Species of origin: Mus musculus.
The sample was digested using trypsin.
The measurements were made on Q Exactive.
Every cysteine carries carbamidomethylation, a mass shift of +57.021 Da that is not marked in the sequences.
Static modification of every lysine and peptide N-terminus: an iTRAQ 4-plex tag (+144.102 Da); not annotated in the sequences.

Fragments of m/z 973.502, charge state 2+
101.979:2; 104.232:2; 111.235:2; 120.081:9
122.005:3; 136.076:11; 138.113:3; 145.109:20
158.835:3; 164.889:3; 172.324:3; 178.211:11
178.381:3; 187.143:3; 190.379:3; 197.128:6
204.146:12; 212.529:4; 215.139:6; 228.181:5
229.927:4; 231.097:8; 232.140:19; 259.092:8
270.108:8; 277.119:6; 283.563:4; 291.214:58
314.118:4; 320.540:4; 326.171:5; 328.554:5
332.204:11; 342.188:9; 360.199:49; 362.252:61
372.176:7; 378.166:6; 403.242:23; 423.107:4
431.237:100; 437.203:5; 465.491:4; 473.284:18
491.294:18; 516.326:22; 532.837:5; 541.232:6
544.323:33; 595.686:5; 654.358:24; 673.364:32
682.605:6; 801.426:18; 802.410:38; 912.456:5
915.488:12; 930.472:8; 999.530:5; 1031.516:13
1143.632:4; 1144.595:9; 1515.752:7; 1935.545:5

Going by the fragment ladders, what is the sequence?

The precursor, m/z 973.502 with charge state 2+, has neutral mass 1944.989 Da.

y-ion ladder, read starting at the C-terminus, from H2O plus a proton (19.018):
y1 291.214: +272.196 = K(+144.10)
y2 362.252: +71.038 = A
y3 491.294: +129.042 = E
y4 654.358: +163.064 = Y
y5 801.426: +147.068 = F
y6 930.472: +129.046 = E
y7 1031.516: +101.044 = T
y8 1144.595: +113.079 = L/I
y? 1515.752: +371.157 = residues not identified by this step
MH+ - last y ion: 430.24 = residues not identified by this step

b series, read from the N-terminus, beginning at a proton (1.007):
b1 232.140: +231.133 = S with the terminal +144.10
b2 360.199: +128.059 = Q
b3 431.237: +71.038 = A
b4 544.323: +113.086 = L/I
b5 673.364: +129.041 = E
b6 802.410: +129.046 = E
b7 915.488: +113.078 = L/I

The match is SQALEELTEFYEAK (calculated mass 1944.992 Da). The steps do not tell L from I, so the letters chosen there are not shown by the ladders.

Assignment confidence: confident
Peak identities:
120.081  F immonium
136.076  Y immonium
145.109  whole tag
187.143  LT-CO internal
197.128  LT-H2O internal
204.146  a1
215.139  LT internal
231.097  TE internal
232.140  b1
259.092  EE internal
277.119  EF internal
291.214  y1
332.204  a2
342.188  b2-H2O
360.199  b2
362.252  y2
372.176  LEE internal
378.166  TEF internal
403.242  a3
431.237  b3
473.284  y3-H2O
491.294  y3
516.326  a4
541.232  TEFY internal
544.323  b4
654.358  y4
673.364  b5
801.426  y5
802.410  b6
912.456  y6-H2O
915.488  b7
930.472  y6
1031.516  y7
1144.595  y8
1515.752  y11